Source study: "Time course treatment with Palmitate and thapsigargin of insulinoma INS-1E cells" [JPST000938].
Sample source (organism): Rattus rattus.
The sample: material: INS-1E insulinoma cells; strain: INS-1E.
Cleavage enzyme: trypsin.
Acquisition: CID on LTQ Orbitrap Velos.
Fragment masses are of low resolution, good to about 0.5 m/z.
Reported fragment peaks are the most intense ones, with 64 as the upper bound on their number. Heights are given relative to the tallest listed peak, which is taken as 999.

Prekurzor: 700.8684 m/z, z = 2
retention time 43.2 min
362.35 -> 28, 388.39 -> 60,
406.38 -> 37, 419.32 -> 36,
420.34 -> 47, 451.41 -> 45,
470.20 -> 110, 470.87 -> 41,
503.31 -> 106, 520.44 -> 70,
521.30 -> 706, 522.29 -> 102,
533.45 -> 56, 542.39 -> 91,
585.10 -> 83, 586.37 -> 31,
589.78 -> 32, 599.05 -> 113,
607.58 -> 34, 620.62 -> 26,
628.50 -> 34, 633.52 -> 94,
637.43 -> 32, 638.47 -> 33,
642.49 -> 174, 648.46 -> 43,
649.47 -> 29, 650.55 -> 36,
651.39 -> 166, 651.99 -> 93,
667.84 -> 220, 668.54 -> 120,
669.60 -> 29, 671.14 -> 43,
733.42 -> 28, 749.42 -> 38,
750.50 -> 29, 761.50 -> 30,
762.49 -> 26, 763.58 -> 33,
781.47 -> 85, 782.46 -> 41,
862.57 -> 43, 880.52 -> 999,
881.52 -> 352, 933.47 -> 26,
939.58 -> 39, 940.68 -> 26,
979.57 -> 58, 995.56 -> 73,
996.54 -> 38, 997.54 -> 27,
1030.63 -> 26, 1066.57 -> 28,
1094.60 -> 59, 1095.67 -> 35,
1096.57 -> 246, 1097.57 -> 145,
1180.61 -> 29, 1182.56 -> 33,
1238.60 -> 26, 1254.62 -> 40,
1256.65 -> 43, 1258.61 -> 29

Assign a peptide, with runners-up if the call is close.
(+304.21)-TDFRDGSISV
Confidence: near certain

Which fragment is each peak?
| m/z | ion |
|---|---|
| 406.38 | b1 |
| 503.31 | b2-H2O |
| 521.30 | b2 |
| 522.29 | b2 iso1 |
| 542.39 | b7++ |
| 599.05 | b8++ |
| 642.49 | b9++ |
| 650.55 | b3-H2O |
| 651.39 | b3-NH3 |
| 668.54 | b3 |
| 669.60 | b3 iso1 |
| 733.42 | y7 |
| 862.57 | y8-H2O |
| 880.52 | y8 |
| 881.52 | y8 iso1 |
| 939.58 | b5 |
| 940.68 | b5 iso1 |
| 979.57 | b6-NH3 |
| 995.56 | y9 |
| 1066.57 | b7-NH3 |